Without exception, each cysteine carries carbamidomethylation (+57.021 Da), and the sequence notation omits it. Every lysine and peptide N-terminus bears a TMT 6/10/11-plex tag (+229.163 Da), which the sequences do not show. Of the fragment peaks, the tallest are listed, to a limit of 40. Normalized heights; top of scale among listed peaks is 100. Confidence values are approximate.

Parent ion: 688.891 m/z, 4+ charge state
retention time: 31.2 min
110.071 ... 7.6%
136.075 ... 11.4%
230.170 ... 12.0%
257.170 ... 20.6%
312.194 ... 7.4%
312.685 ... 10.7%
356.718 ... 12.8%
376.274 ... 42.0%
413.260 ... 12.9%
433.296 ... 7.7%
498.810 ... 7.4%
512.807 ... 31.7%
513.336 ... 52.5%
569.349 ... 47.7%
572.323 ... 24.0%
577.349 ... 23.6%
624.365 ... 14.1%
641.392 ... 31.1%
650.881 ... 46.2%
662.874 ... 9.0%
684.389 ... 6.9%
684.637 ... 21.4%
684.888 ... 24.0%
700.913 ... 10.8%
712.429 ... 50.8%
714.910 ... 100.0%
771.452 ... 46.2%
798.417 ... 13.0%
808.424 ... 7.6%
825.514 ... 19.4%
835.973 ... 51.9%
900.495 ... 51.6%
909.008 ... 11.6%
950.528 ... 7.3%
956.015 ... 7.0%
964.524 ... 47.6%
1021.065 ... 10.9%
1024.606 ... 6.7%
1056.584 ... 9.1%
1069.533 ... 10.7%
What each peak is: H immonium (110.071); Y immonium (136.075); tag ion (230.170); y2^2 (257.170); internal PTL (312.194); y3-NH3^2 (312.685); y4^2 (356.718); y1 (376.274); b5^2 (413.260); b7^2 (512.807); y2 (513.336); b8^2 (569.349); y3-NH3 (624.365); y3 (641.392); b9^2 (650.881); y9^2 (662.874); prec-H2O^4 (684.389); prec-NH3^4 (684.637); prec-NH3^4 13C (684.888); y4 (712.429); b10^2 (714.910); b11^2 (771.452); b5 (825.514); b12^2 (835.973); b13^2 (900.495); b14-NH3^2 (956.015); b14^2 (964.524); b15^2 (1021.065); b7 (1024.606); b16^2 (1056.584)
Candidate peptides:
1. RPTLQAQLYQLEEQLAQHK: 99%
Intensity explained: 87%
Bond coverage: 13 of 18
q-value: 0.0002
Protein: YAG7-like dimerisation domain-containing protein (CTHT_0006480, G0RYF2)
Location: 113-131
Species: Chaetomium thermophilum
Observed mass: 2751.535 Da
Stretches of unproven order: R1-Q5, A6-Q7

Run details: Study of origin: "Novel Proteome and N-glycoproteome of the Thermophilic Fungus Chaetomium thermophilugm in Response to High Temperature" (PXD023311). Species: Thermochaetoides thermophila. The sample: strain: CGMCC 3.17990; material: mycelium; medium: CCM medium; time: 3 days growth; temperature: 30, 50 and 55 °C mixed in one TMT set; fraction: 14. Digested with trypsin. The measurements used Q Exactive Plus as the mass spectrometer and HCD for fragmentation.